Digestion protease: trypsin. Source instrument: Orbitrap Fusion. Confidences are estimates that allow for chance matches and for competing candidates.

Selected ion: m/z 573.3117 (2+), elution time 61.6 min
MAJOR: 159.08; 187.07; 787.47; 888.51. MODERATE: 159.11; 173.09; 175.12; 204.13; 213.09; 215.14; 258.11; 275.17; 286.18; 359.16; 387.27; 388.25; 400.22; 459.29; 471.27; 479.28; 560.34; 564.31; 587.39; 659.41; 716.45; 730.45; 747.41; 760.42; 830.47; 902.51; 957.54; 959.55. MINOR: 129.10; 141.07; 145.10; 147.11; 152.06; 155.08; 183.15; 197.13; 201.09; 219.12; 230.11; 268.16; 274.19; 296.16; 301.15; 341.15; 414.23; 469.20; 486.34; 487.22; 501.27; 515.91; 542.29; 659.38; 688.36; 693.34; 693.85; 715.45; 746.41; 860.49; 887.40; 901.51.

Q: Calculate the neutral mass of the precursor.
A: 1144.609 Da, the result of (m/z minus 1.00728) times 2.

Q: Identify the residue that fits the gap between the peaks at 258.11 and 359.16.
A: It works out to 101.05, which fits threonine (T) (residue mass 101.05).

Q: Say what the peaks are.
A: 147.11: y1, 204.13: y2, 275.17: y3, 388.25: y4, 459.29: y5, 560.34: y6, 659.41: y7, 730.45: y8, 787.47: y9, 888.51: y10, 959.55: y11, 187.07: b2, 258.11: b3, 359.16: b4, 487.22: b6, 129.10: y1-H2O, 471.27: y11-H2O²⁺, 341.15: b4-H2O, 469.20: b6-H2O, 159.08: a2, 230.11: a3, 564.31: p-H2O²⁺, 145.10: internal AT-CO, 155.08: internal AT-H2O, 173.09: internal AT, 268.16: internal TAL-H2O, 286.18: internal TAL, 301.15: internal AATG

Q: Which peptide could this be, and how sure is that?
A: {"DAATGAVTALAGK": 0.99}

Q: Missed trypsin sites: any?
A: No missed cleavages.

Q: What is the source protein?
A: glutamate--tRNA ligase (CHLRE_11g467547v5, A8JF35), residues 626 to 638.

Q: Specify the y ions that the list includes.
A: y1, y2, y3, y4, y5, y6, y7, y8, y9, y10 and y11.

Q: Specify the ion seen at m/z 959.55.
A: For m/z 959.55, the assignment is y11: the last 11 residues (ATGAVTALAGK), charge 1+.